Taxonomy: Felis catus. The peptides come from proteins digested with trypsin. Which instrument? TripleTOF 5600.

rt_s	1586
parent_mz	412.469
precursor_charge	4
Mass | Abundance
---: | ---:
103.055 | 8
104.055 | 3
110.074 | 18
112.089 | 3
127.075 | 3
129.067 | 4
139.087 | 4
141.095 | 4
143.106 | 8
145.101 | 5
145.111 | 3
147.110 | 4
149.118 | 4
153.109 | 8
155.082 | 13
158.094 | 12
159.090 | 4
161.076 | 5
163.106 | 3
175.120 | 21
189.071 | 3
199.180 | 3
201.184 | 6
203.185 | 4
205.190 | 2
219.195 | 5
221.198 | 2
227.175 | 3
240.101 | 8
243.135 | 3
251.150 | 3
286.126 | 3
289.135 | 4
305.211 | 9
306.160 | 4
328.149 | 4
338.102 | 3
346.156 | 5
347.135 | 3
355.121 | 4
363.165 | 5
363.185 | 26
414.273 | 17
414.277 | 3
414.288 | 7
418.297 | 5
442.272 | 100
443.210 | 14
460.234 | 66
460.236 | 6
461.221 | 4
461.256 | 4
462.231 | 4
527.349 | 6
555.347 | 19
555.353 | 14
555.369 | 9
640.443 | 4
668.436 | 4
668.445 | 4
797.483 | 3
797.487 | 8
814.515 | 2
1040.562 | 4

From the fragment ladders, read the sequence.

The neutral mass calculated from the precursor m/z 412.469 and charge 4+ is 1645.847 Da.

y ladder, read from the C-terminal end, beginning with water plus a proton (19.018):
y1 175.120: +156.102 = R
y2 306.160: +131.040 = M
y3 363.185: +57.025 = G
y4 460.234: +97.049 = P
From the last y ion up to MH+: 1186.62 = residues left unassigned

Starting from a proton (1.007), the b series reads from the N-terminus:
b1 442.272: +441.265 = H with the terminal +304.21
b2 555.353: +113.081 = L/I
b3 668.436: +113.083 = L/I
b4 797.483: +129.047 = E
b6 1040.562: +243.079 = a gap, perhaps D + Q, or E + N

Given the precursor mass, the b ion at 1040.562 and the y ion at 460.234 break bonds that are 147.07 apart: F

The steps fix [+304.2054]-HLLE[243.079 Da]FPGMR, where a mass stands for residues that they leave open. I and L are not distinguished.

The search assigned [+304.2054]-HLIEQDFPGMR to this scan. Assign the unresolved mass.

243.079: QD, 243.086 by calculation
The peptide's calculated mass is 1645.855 Da.

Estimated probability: 0.99
What each peak is:
- 175.120: y1
- 306.160: y2
- 363.185: y3
- 460.234: y4
- 442.272: b1
- 555.353: b2
- 668.436: b3
- 797.483: b4
- 1040.562: b6
- 158.094: y1-NH3
- 289.135: y2-NH3
- 346.156: y3-NH3
- 443.210: y4-NH3
- 414.277: a1
- 640.443: a3
- 155.082: int. PG
- 161.076: int. GM-CO
- 189.071: int. GM
- 199.180: int. LI-CO
- 227.175: int. LI
- 243.135: int. IE
- 104.055: Imm-M
- 110.074: Imm-H
- 112.089: Imm-R-NH3
- 305.211: intact tag